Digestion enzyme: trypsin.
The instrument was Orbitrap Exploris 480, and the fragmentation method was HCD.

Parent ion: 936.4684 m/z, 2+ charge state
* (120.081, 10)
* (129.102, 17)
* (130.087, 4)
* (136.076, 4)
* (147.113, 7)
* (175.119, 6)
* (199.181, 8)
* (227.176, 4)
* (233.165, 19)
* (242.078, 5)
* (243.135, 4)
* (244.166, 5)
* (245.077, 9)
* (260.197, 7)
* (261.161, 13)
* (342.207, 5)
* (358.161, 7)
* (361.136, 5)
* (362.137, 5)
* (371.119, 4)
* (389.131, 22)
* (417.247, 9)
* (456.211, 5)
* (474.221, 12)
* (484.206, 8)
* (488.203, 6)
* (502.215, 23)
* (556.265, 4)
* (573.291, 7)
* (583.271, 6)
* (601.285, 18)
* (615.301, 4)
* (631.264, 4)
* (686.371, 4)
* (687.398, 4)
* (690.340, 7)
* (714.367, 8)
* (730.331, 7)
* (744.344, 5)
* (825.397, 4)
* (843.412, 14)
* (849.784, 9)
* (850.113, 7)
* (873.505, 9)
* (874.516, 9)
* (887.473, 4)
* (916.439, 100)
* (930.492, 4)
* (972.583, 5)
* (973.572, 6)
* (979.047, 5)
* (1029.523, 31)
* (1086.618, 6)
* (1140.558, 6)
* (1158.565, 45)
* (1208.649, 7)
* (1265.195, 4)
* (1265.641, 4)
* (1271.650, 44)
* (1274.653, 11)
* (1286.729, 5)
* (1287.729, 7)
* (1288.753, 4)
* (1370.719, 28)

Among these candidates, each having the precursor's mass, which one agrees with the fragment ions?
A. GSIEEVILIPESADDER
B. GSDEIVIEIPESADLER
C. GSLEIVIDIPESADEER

Which one? B, GSDEIVIEIPESADLER. Looking at matched b and y ions, we get 2 for A, 13 for B and 1 for C.

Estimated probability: 99%
Peak labels:
- 175.119: y1
- 417.247: y3
- 690.340: y6
- 916.439: y8
- 1029.523: y9
- 1158.565: y10
- 1271.650: y11
- 1370.719: y12
- 389.131: b4
- 502.215: b5
- 601.285: b6
- 714.367: b7
- 843.412: b8
- 1140.558: y10-H2O
- 242.078: b3-H2O
- 371.119: b4-H2O
- 484.206: b5-H2O
- 583.271: b6-H2O
- 825.397: b8-H2O
- 361.136: a4
- 474.221: a5
- 573.291: a6
- 686.371: a7
- 243.135: int EI
- 245.077: int DE
- 358.161: int DEI